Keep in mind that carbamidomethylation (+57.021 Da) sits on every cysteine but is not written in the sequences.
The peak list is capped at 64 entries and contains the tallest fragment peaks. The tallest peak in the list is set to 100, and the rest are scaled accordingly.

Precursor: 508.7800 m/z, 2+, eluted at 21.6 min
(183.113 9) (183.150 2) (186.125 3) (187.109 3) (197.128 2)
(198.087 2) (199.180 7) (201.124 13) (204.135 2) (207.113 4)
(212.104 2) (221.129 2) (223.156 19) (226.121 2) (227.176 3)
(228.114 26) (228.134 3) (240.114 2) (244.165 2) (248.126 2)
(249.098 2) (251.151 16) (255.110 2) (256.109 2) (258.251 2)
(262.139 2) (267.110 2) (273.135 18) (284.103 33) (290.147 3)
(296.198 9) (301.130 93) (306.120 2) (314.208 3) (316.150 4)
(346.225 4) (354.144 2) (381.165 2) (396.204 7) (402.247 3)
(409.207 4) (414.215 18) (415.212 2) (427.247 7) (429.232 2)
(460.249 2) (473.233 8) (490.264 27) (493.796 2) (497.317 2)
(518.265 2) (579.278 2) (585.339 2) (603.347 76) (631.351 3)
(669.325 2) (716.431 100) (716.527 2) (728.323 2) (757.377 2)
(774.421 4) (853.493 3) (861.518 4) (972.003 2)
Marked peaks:
y5: 603.347
y6: 716.431
y7: 853.493
y7^2: 427.247
b2: 301.130
b3: 414.215
y5-H2O: 585.339
b3-H2O: 396.204
a2: 273.135
HI-CO internal: 223.156
HI internal: 251.151
Sequences that fit:
  YHIQITNK (toss-up, 60%)
  YHIIQTNK (long shot, 20%)
Two adjacent residues could be the other way round.

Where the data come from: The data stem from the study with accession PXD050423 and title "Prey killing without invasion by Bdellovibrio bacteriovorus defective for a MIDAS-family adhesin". The protein sample was treated with trypsin for digestion. Acquired on Q Exactive with HCD.